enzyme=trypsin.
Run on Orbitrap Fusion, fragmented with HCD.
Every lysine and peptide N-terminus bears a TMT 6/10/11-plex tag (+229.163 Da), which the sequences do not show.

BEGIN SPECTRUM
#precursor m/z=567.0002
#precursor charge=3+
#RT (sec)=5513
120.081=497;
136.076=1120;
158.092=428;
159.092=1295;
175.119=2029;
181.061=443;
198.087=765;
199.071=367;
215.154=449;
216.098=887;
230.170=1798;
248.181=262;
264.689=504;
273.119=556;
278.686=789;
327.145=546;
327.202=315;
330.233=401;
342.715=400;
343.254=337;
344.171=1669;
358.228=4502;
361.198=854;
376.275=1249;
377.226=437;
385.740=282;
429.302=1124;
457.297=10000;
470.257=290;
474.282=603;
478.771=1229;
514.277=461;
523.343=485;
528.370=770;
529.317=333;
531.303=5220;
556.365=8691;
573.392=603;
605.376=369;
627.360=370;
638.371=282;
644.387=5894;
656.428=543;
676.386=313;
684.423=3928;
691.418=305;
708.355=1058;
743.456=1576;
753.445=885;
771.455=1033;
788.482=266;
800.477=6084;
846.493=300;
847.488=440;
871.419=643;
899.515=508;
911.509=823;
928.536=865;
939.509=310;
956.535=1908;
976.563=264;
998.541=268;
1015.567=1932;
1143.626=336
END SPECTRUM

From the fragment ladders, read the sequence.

With a charge of 3+, the precursor at m/z 567.0002 amounts to 1697.979 Da as a neutral molecule.

y series, read from the C-terminus, starting from water plus a proton (19.018):
y1 175.119: +156.101 = R
y2 361.198: +186.079 = W
y3 474.282: +113.084 = L/I
y4 531.303: +57.021 = G
y5 644.387: +113.084 = L/I
y6 743.456: +99.069 = V
y7 800.477: +57.021 = G
y8 928.536: +128.059 = Q
y9 1015.567: +87.031 = S
y10 1143.626: +128.059 = Q
Remainder from the last y ion to MH+: 555.36 = a gap that this step does not resolve

b ladder, read from the N-terminal end, beginning with a proton (1.007):
b1 358.228: +357.221 = Q with the terminal +229.16
b2 457.297: +99.069 = V
b3 556.365: +99.068 = V
b4 684.423: +128.058 = Q
b5 771.455: +87.032 = S
b6 899.515: +128.060 = Q
b7 956.535: +57.020 = G

The matching sequence is QVVQSQGVLGLWR, which has a calculated mass of 1697.978 Da. Note that the steps do not separate L from I.

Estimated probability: 99%
Labelled peaks:
b(2)+ 457.297
b(3)+ 556.365
y(7)+ 800.477
y(5)+ 644.387
y(4)+ 531.303
b(1)+ 358.228
b(4)+ 684.423
y(1)+ 175.119
y(9)+ 1015.567
b(7)+ 956.535
cleaved tag 230.170
y(2)-NH3+ 344.171
y(6)+ 743.456
Imm-W 159.092
a(2)+ 429.302
b(5)+ 771.455
int(QS) 216.098
b(5)-H2O+ 753.445
y(8)+ 928.536
y(2)+ 361.198
y(8)-NH3+ 911.509
a(3)+ 528.370
int(QS-H2O) 198.087
y(3)+ 474.282
int(SQG) 273.119
a(4)+ 656.428
b(6)+ 899.515
y(4)-NH3+ 514.277
y(1)-NH3+ 158.092
a(1)+ 330.233
y(5)-NH3+ 627.360
y(10)+ 1143.626
int(VVQ) 327.202
b(7)-NH3+ 939.509
y(9)-NH3+ 998.541